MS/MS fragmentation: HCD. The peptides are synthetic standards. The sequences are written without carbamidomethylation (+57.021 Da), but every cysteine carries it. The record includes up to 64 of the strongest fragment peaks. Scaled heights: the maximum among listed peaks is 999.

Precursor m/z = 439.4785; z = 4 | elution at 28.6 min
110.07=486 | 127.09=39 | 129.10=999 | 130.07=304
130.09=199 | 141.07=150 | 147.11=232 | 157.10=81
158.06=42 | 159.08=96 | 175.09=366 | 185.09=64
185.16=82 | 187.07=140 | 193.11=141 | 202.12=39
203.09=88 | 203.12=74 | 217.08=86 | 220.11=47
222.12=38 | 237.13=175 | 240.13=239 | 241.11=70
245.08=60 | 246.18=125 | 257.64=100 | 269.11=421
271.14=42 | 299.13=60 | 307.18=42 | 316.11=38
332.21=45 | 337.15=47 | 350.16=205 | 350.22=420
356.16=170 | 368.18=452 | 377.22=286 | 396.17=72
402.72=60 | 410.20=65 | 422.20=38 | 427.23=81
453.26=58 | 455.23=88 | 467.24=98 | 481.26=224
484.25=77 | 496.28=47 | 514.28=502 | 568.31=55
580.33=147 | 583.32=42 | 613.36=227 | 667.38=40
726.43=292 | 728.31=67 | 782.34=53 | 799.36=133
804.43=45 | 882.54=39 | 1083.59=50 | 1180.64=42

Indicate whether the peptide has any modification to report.
No, nothing to report.

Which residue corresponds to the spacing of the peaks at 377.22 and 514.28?
Gap 137.06: histidine (H), residue mass 137.06.

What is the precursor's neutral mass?
Result 1753.885 Da; calc: (m/z − 1.00728) × 4.

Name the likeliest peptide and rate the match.
* MADEKPSNGVLVHMVK - 99%

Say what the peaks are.
110.07 -> imm H, 129.10 -> y1-H2O, 130.09 -> y1-NH3, 147.11 -> y1, 175.09 -> a2, 203.09 -> b2, 246.18 -> y2, 257.64 -> y4^2, 271.14 -> internal NGV, 299.13 -> internal PSN, 307.18 -> y5^2, 316.11 -> internal ADE, 350.22 -> internal LVH, 356.16 -> internal PSNG, 368.18 -> internal VHM, 377.22 -> y3, 427.23 -> internal KPSN, 455.23 -> internal PSNGV, 481.26 -> internal LVHM, 514.28 -> y4, 568.31 -> internal PSNGVL, 726.43 -> y6, 1083.59 -> y10, 1180.64 -> y11

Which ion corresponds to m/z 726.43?
You are looking at y6 at m/z 726.43, which corresponds to the last 6 residues (LVHMVK), charge 1+.

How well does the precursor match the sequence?
Error -0.4 ppm vs. calculated m/z 439.4787.

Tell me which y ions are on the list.
y1, y2, y3, y4, y5, y6, y10 and y11.

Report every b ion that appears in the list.
b2.